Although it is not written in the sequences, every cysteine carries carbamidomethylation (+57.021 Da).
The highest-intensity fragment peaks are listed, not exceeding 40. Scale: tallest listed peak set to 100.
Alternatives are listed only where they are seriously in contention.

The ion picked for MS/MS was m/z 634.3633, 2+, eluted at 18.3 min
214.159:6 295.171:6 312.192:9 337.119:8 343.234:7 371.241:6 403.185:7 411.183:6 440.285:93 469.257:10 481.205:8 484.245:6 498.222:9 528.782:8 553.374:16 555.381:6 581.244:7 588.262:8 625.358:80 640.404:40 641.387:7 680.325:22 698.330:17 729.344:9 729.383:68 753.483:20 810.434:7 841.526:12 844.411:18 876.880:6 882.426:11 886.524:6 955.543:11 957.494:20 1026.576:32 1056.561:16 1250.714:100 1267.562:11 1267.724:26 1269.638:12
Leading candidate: QIADSLSIPPVK
Confidence in the match: very high, 99%
Chemical formula: C57H98N14O18; Theoretical neutral mass: 1266.7184 Da; Precursor mass error: -5.0 ppm; Explained intensity: 50%; Bond coverage: 7 of 11; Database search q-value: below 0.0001; From protein: Beta-hexosaminidase Amuc_2136 (Amuc_2136, B2UPR7); Protein positions: 24-35; Measured neutral mass: 1266.712 Da
Marked peaks:
214.159,a_2
295.171,b_3-H2O
312.192,y_6-NH3++
343.234,y_3
411.183,b_4-NH3
440.285,y_4
498.222,b_5-NH3
553.374,y_5
625.358,precursor-H2O++
640.404,y_6
698.330,b_7-NH3
753.483,y_7
810.434,b_8-H2O
955.543,y_9
1026.576,y_10
1267.724,precursor
Likely also present: LVVLDPSAEGLR/2 at m/z 634.86, with y_7 729.383, y_8 844.411, y_9 957.494, y_10 1056.561

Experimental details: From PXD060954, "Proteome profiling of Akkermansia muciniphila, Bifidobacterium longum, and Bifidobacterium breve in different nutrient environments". The sample was obtained from Akkermansia muciniphila ATCC BAA-835. Experimental condition: strain: ATCC BAA-835; treatment: monoculture; medium: BHI base medium; material: cell pellet; time: 24 h. The proteins had been digested by trypsin. Data acquired on timsTOF Pro.